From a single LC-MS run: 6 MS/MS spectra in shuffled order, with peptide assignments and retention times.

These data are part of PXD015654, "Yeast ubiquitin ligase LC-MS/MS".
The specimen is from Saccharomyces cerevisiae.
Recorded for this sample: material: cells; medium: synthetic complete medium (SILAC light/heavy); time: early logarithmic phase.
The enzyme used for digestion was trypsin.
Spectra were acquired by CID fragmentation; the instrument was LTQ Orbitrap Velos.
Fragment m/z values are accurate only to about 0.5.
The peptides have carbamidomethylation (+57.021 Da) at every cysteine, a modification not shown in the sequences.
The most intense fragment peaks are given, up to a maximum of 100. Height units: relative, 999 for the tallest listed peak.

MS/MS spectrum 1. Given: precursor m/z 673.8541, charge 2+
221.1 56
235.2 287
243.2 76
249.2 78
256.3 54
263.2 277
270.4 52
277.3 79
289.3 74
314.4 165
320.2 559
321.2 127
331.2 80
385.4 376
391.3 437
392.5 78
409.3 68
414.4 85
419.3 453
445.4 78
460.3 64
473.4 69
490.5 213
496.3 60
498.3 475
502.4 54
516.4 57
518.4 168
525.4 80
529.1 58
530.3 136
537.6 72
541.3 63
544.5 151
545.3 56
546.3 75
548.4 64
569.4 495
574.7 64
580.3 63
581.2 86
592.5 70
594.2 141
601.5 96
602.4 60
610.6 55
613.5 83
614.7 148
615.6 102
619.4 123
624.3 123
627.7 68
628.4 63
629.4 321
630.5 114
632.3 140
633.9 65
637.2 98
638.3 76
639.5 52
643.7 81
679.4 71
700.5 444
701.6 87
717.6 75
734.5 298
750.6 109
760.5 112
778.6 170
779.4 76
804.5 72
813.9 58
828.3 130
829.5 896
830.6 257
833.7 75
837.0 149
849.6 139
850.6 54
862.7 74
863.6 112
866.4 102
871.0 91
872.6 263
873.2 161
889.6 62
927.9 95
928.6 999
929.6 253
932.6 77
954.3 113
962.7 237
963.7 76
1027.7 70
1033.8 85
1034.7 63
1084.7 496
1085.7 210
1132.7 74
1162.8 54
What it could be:
- VYGVVEMALAER[Label:13C(6)15N(4)] | 99%
Matched peaks: 314.4: y2; 385.4: y3; 498.3: y4; 569.4: y5; 700.5: y6; 829.5: y7; 928.6: y8; 1027.7: y9; 1084.7: y10; 624.3: y11++; 263.2: b2; 320.2: b3; 419.3: b4; 518.4: b5; 778.6: b7; 849.6: b8; 962.7: b9; 1033.8: b10; 1162.8: b11; 629.4: b6-H2O; 760.5: b7-H2O; 235.2: a2; 391.3: a4; 490.5: a5; 619.4: a6; 630.5: b6-H2O iso1; 701.6: y6 iso1; 779.4: b7 iso1; 830.6: y7 iso1; 850.6: b8 iso1; 929.6: y8 iso1; 963.7: b9 iso1; 1034.7: b10 iso1; 1085.7: y10 iso1
Recorded at 44.6 min

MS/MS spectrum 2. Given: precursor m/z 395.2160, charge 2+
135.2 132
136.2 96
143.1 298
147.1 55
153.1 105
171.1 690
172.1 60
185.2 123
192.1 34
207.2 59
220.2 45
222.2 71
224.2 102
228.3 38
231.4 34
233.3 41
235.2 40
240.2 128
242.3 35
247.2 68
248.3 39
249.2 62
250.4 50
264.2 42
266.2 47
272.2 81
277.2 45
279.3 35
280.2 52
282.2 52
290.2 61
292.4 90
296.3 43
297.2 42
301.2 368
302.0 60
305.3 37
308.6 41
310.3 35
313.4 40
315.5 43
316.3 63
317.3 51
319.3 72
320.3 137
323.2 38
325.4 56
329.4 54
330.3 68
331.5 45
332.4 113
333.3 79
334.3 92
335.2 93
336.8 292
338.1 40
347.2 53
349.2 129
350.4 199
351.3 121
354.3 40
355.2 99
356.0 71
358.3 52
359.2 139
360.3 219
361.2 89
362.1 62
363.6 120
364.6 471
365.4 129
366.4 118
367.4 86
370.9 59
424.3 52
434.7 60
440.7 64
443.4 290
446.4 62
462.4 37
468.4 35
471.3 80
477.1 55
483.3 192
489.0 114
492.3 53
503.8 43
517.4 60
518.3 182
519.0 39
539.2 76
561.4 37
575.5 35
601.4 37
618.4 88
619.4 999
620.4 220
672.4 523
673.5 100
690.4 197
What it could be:
- VATYMAK[Label:13C(6)] | 99%
Matched peaks: 224.2: y2; 355.2: y3; 518.3: y4; 619.4: y5; 690.4: y6; 171.1: b2; 272.2: b3; 135.2: y1-H2O; 601.4: y5-H2O; 143.1: a2; 153.1: y1 or b2-H2O; 620.4: y5 iso1
Recorded at 22.5 min

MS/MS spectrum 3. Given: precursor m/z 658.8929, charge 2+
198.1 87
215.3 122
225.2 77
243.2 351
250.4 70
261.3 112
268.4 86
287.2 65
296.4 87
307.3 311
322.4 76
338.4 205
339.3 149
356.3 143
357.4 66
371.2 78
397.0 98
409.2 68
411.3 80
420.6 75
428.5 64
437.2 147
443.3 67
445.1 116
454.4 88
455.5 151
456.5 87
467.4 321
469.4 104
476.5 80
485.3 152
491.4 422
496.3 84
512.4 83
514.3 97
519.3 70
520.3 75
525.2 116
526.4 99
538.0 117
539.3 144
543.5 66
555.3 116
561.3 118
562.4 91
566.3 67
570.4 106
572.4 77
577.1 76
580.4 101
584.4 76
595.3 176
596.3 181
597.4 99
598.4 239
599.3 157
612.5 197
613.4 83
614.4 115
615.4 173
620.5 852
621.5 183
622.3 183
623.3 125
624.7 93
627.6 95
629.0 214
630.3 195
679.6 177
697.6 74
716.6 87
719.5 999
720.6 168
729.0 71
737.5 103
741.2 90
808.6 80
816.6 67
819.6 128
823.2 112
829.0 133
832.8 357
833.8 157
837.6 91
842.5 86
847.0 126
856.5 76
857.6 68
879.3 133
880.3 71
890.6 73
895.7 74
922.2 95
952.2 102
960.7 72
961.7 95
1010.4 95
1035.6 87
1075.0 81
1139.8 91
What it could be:
- ELLELVEALGPK[Label:13C(6)] | 99%
Matched peaks: 250.4: y2; 307.3: y3; 491.4: y5; 620.5: y6; 719.5: y7; 832.8: y8; 961.7: y9; 538.0: y10++; 243.2: b2; 356.3: b3; 485.3: b4; 598.4: b5; 697.6: b6; 225.2: b2-H2O; 467.4: b4-H2O; 580.4: b5-H2O; 808.6: b7-H2O; 215.3: a2; 570.4: a5; 621.5: y6 iso1; 720.6: y7 iso1; 833.8: y8 iso1
Recorded at 53.3 min

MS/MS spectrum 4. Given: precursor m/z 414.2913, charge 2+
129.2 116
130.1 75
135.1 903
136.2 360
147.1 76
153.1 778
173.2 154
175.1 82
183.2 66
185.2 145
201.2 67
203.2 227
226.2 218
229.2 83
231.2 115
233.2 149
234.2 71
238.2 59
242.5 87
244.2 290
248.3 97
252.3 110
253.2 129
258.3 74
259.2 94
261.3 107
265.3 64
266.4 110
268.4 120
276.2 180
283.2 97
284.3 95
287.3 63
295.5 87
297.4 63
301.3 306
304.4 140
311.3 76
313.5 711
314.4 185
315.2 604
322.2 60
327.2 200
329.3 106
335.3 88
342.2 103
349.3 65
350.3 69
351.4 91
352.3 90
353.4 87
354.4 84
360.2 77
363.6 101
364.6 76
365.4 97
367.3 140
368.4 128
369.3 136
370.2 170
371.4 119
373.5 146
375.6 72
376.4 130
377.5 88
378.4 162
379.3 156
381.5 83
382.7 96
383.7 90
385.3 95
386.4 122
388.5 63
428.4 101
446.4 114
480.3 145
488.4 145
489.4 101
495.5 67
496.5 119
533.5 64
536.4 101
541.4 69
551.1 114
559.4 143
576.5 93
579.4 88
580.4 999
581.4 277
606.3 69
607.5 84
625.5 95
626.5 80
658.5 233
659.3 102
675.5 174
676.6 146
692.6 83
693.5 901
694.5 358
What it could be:
- K[Label:13C(6)]LSQLVK[Label:13C(6)] | 99%
Matched peaks: 153.1: y1; 252.3: y2; 365.4: y3; 580.4: y5; 693.5: y6; 248.3: b2; 335.3: b3; 576.5: b5; 675.5: b6; 135.1: y1-H2O; 231.2: b2-NH3; 658.5: b6-NH3; 581.4: y5 iso1; 659.3: b6-NH3 iso1; 694.5: y6 iso1
Recorded at 24.9 min

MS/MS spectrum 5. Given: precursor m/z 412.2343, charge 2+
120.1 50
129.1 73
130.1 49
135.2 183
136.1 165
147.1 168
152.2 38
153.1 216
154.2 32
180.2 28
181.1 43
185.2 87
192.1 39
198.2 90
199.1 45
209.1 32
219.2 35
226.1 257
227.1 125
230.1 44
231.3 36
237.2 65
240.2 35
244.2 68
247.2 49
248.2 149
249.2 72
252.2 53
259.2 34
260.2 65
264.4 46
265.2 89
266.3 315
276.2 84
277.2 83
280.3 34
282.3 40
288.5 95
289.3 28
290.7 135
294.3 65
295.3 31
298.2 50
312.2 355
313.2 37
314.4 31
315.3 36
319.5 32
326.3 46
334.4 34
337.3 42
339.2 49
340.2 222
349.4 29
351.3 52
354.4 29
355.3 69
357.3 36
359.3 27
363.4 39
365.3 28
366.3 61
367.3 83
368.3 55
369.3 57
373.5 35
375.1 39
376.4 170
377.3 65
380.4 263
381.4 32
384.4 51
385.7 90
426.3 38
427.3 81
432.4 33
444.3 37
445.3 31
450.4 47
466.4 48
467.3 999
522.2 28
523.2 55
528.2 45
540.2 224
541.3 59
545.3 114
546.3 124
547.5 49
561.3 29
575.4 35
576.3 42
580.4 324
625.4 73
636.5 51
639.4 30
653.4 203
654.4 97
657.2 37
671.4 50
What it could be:
- QDISNLK[Label:13C(6)] | 99%
Matched peaks: 153.1: y1; 266.3: y2; 380.4: y3; 467.3: y4; 580.4: y5; 290.7: y5++; 244.2: b2; 444.3: b4; 671.4: b6; 135.2: y1-H2O; 248.2: y2-H2O; 226.1: b2-H2O; 339.2: b3-H2O; 340.2: b3-NH3; 427.3: b4-NH3; 540.2: b5-H2O; 653.4: b6-H2O; 381.4: y3 iso1; 654.4: b6-H2O iso1
Recorded at 23.7 min

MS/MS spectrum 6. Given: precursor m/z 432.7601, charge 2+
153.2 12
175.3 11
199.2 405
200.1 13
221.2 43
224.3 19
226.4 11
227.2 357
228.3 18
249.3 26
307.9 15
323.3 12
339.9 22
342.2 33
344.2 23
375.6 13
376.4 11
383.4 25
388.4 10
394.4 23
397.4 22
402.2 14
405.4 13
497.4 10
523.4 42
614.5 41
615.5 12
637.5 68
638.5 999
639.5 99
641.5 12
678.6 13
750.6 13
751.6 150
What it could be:
- ILDEAVAK[Label:13C(6)] | 99%
Matched peaks: 153.2: y1; 224.3: y2; 323.3: y3; 394.4: y4; 523.4: y5; 638.5: y6; 751.6: y7; 227.2: b2; 342.2: b3; 641.5: b6; 199.2: a2; 639.5: y6 iso1
Recorded at 25.8 min